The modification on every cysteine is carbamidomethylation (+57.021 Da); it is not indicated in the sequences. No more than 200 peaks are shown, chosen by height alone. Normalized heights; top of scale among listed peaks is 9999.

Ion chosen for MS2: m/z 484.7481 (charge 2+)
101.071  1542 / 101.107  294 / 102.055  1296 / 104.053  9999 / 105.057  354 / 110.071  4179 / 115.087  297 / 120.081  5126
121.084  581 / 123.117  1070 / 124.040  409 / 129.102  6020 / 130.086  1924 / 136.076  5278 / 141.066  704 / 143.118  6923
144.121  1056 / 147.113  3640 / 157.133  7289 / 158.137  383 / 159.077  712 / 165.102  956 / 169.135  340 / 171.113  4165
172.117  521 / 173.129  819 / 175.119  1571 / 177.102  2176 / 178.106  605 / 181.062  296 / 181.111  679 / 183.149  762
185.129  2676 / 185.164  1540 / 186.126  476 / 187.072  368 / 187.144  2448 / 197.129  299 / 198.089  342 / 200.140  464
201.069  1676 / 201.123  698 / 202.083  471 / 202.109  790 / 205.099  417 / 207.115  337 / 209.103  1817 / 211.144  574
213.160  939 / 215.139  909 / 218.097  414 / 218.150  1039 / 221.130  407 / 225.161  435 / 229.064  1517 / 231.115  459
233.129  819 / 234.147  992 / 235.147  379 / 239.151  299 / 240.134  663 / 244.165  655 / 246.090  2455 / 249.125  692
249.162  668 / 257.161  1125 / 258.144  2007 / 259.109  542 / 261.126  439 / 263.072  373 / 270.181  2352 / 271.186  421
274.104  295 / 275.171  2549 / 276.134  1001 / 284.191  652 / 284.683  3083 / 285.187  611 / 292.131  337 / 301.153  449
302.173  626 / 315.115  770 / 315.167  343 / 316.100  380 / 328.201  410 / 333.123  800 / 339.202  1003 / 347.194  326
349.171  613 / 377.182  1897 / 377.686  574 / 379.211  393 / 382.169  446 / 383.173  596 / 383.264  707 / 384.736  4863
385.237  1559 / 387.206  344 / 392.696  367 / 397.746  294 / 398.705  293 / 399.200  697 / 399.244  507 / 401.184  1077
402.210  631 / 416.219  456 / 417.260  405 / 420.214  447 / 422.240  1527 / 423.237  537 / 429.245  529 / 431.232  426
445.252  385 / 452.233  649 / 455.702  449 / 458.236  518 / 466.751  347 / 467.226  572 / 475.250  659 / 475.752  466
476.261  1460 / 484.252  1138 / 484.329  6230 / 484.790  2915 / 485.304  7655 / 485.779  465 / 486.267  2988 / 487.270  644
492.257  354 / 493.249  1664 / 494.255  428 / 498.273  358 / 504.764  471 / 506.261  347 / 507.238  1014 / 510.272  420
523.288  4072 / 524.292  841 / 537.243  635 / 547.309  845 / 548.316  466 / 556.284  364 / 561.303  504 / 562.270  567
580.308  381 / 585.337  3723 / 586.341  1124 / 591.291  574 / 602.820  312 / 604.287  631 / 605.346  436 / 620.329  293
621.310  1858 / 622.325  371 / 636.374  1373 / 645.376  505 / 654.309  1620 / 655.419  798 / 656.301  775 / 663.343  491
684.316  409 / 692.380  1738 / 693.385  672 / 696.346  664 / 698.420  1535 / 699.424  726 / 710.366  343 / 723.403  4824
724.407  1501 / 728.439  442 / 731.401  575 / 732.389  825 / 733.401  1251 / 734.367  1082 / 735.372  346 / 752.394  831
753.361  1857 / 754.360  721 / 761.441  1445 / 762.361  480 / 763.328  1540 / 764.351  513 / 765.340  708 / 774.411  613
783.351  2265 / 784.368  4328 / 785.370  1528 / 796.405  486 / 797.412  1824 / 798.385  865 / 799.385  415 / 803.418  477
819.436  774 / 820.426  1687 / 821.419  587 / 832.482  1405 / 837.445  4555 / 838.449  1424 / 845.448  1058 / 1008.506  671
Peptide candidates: {"MNSITFQK": "99%"}
Calculated monoisotopic mass: 967.4797 Da
Precursor mass error: +2.0 ppm
Matched intensity: 27%
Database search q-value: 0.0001
Measured neutral mass: 967.482 Da
Stretches of unproven order: none
Fragment annotation: 101.071 immonium Q, 101.107 immonium K, 104.053 immonium M, 105.057 immonium M isotope, 120.081 immonium F, 121.084 immonium F isotope, 129.102 y(1)-H2O, 130.086 y(1)-NH3, 147.113 y(1), 218.097 a(2), 229.064 b(2)-NH3, 246.090 b(2), 257.161 y(2)-H2O, 258.144 y(2)-NH3, 275.171 y(2), 302.173 int SIT, 315.115 b(3)-H2O, 315.167 int NSI, 333.123 b(3), 377.182 int TFQ, 422.240 y(3), 506.261 y(4)-NH3, 523.288 y(4), 524.292 y(4) isotope, 636.374 y(5), 723.403 y(6), 724.407 y(6) isotope, 819.436 y(7)-H2O, 820.426 y(7)-NH3, 837.445 y(7), 838.449 y(7) isotope
Likely also present: ADM[Oxidation]LYAEIDRNK, 3+, precursor 485.57. Ions: 187.072 b(2), 417.260 y(3), 774.411 y(6), 845.448 y(7), 1008.506 y(8)

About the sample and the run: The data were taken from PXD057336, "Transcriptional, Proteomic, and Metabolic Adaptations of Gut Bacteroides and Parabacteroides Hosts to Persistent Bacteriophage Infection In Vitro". Enzyme used for proteolysis: trypsin. Fragmentation was carried out by HCD, with Orbitrap Exploris 480 as the instrument.